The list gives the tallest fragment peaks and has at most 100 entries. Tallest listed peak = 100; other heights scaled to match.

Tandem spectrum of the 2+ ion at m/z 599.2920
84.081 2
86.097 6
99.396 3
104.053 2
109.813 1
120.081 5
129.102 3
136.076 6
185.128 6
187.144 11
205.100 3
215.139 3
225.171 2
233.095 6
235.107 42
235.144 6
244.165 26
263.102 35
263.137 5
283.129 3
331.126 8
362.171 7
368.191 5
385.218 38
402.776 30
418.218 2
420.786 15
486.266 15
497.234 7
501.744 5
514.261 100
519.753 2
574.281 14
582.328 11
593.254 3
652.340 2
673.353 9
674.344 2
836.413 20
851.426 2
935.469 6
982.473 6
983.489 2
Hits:
1. DFVYVSQDPK | near certain
PTMs: none
Elemental formula: C55H80N12O18
Theoretical neutral mass: 1196.5714 Da
Explained intensity: 36%
Bond coverage: 5 of 9
Order taken from the database: D1-F2, S6-D8, P9-K10
Matched peaks: 84.081 is immonium K-NH3; 120.081 is immonium F; 129.102 is y1-H2O; 136.076 is immonium Y; 235.107 is a2; 244.165 is y2; 263.102 is b2; 331.126 is int SQD; 362.171 is b3; 574.281 is y5; 673.353 is y6; 836.413 is y7

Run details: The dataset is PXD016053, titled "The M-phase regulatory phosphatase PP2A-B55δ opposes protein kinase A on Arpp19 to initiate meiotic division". Derived from Xenopus laevis. Proteolytic enzyme: trypsin. Instrument used: Q Exactive Plus.